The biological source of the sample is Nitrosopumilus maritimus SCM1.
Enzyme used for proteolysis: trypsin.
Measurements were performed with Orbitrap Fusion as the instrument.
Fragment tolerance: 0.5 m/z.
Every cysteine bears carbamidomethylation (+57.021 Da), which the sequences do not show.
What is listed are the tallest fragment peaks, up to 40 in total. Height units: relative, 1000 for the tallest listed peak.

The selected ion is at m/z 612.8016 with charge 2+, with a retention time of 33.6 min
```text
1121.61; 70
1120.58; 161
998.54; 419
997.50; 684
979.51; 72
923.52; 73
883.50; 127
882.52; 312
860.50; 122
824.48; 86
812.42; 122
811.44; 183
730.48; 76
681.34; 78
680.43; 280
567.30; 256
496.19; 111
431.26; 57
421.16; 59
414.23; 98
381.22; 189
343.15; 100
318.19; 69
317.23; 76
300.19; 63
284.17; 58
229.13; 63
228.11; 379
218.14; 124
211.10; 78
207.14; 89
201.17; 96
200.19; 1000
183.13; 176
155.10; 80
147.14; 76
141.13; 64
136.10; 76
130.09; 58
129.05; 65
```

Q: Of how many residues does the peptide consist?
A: Peptide length = 11 residues.

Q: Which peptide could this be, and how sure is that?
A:
1) NLDAMIADYAK, almost certain

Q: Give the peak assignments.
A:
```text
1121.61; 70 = unknown
1120.58; 161 = unknown
998.54; 419 = y9 13C
997.50; 684 = y9
979.51; 72 = unknown
923.52; 73 = unknown
883.50; 127 = y8 13C
882.52; 312 = y8
860.50; 122 = unknown
824.48; 86 = unknown
812.42; 122 = y7 13C
811.44; 183 = y7
730.48; 76 = unknown
681.34; 78 = y6 13C
680.43; 280 = y6
567.30; 256 = y5
496.19; 111 = y4
431.26; 57 = unknown
421.16; 59 = unknown
414.23; 98 = b4
381.22; 189 = y3
343.15; 100 = b3
318.19; 69 = unknown
317.23; 76 = unknown
300.19; 63 = unknown
284.17; 58 = y5++
229.13; 63 = unknown
228.11; 379 = b2
218.14; 124 = y2
211.10; 78 = b2-NH3
207.14; 89 = unknown
201.17; 96 = unknown
200.19; 1000 = a2
183.13; 176 = unknown
155.10; 80 = unknown
147.14; 76 = y1
141.13; 64 = unknown
136.10; 76 = Y immonium
130.09; 58 = unknown
129.05; 65 = y1-H2O
```

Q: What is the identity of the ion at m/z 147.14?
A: m/z 147.14 represents y1, namely the last residue (K), charge 1+.